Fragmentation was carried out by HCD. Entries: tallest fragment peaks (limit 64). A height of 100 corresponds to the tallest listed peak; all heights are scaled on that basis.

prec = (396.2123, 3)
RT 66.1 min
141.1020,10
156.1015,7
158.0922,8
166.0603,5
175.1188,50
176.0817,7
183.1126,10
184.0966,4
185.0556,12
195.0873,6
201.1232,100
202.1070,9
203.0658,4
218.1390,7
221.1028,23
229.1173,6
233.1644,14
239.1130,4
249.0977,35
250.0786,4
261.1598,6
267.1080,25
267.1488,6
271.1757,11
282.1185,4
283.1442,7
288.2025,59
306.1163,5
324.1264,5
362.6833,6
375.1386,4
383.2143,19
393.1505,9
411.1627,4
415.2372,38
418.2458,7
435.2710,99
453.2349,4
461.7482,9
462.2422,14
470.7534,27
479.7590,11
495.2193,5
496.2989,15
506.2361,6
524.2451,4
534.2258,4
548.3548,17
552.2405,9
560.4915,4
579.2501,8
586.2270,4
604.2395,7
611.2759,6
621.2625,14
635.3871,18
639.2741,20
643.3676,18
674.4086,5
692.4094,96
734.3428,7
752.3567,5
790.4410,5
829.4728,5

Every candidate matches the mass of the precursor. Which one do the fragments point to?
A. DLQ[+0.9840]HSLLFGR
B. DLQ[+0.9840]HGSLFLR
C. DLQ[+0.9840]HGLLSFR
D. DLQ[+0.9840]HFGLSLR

Candidate B: DLQ[+0.9840]HGSLFLR. Ion types: b and y; matched: 7 for A, 15 for B, 9 for C and 8 for D.

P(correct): 99%
Fragment annotation: 175.1188 y1, 288.2025 y2, 435.2710 y3, 218.1390 y3(2+), 548.3548 y4, 635.3871 y5, 692.4094 y6, 829.4728 y7, 415.2372 y7(2+), 479.7590 y8(2+), 229.1173 b2, 495.2193 b4, 552.2405 b5, 639.2741 b6, 752.3567 b7, 158.0922 y1-NH3, 271.1757 y2-NH3, 418.2458 y3-NH3, 470.7534 y8-H2O(2+), 534.2258 b5-H2O, 621.2625 b6-H2O, 734.3428 b7-H2O, 201.1232 a2, 524.2451 a5, 611.2759 a6, 195.0873 internal HG, 233.1644 internal LF-CO, 239.1130 internal Q[+0.9840]H-CO, 261.1598 internal LF, 267.1080 internal Q[+0.9840]H, 282.1185 internal HGS, 411.1627 internal Q[+0.9840]HGS